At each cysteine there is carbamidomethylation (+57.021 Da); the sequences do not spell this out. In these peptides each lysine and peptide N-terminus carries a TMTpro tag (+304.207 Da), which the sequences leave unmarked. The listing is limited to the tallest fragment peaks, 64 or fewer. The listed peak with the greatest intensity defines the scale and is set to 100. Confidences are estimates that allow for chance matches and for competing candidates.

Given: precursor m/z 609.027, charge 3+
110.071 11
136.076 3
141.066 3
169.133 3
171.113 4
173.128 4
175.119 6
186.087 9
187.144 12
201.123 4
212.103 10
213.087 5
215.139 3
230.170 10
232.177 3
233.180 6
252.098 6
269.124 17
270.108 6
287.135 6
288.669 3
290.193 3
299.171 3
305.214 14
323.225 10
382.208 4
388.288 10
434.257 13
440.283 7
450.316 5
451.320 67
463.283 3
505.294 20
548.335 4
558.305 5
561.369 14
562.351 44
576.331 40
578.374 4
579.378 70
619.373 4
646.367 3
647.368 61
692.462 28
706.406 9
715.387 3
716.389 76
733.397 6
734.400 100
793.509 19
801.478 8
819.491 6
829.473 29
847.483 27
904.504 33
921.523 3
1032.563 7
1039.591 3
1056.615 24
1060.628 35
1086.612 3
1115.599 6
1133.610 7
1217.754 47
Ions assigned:
- 451.32: y1
- 579.38: y2
- 290.19: y2^2
- 692.46: y3
- 793.51: y4
- 434.26: b1
- 505.29: b2
- 576.33: b3
- 647.37: b4
- 734.40: b5
- 847.48: b6
- 904.50: b7
- 1032.56: b8
- 1133.61: b9
- 561.37: y2-H2O
- 562.35: y2-NH3
- 716.39: b5-H2O
- 829.47: b6-H2O
- 1115.60: b9-H2O
- 548.34: a3
- 619.37: a4
- 706.41: a5
- 819.49: a6
- 171.11: LG internal
- 173.13: SL-CO internal
- 186.09: GQ internal
- 187.14: TL-CO internal
- 201.12: SL internal
- 215.14: TL internal
- 269.12: GQT-H2O internal
- 287.14: GQT internal
- 299.17: LGQ internal
- 305.21: cleaved tag
First choice: EAAASLGQTLQK 99%
Share of listed intensity explained: 75%; Backbone bonds with an ion: 11 of 11; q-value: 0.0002; Source protein: Similar to SUN2 (Predicted), isoform CRA_a (Sun2, A6HST7); Protein's organism: Rattus norvegicus; Neutral mass: 1824.059 Da; Stretches of unproven order: none

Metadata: Sample: Rattus norvegicus. Recorded for this sample: material: hippocampus; time: aged (70 weeks old at start); tmt mix: ethanol gavage and water gavage rats; fraction: 17. enzyme=trypsin. Acquisition instrument: Q Exactive HF.